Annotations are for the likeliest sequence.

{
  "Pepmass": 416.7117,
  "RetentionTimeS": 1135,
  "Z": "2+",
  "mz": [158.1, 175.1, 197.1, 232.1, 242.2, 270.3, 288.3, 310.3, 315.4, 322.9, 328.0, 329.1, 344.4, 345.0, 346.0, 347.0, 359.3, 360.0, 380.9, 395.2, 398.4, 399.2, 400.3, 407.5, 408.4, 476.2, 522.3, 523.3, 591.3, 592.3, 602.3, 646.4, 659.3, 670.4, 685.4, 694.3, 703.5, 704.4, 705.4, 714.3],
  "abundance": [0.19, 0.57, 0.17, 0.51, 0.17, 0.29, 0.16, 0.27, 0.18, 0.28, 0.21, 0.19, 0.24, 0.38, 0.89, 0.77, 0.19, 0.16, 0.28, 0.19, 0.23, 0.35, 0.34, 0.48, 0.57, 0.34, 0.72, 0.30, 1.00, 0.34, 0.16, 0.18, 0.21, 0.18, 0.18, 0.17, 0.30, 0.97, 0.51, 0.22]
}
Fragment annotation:
* 175.1 = y1 +R
* 476.2 = y4 +ETA
* 591.3 = y5 +D
* 704.4 = y6 +L
* 242.2 = b2 +QL
* 158.1 = y1-NH3
* 407.5 = precursor-H2O^2
* 592.3 = y5 M+1
* 705.4 = y6 M+1
Peptide matches: {"QLDETAR": 0.70, "KIDEN(+0.98)GR": 0.15}
Precursor neutral mass: 831.409 Da

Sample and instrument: Experimental condition: organism: enrichment culture (Acetobacterium wieringae and Comamonas sp.); material: cells; medium: H2/bicarbonate minimal medium; treatment: no isoprene; time: 10 days. Enzyme: trypsin. For these measurements the instrument was Orbitrap Fusion Lumos and fragmentation was done by HCD. Fragments were measured at unit resolution, so match them within 0.5 m/z.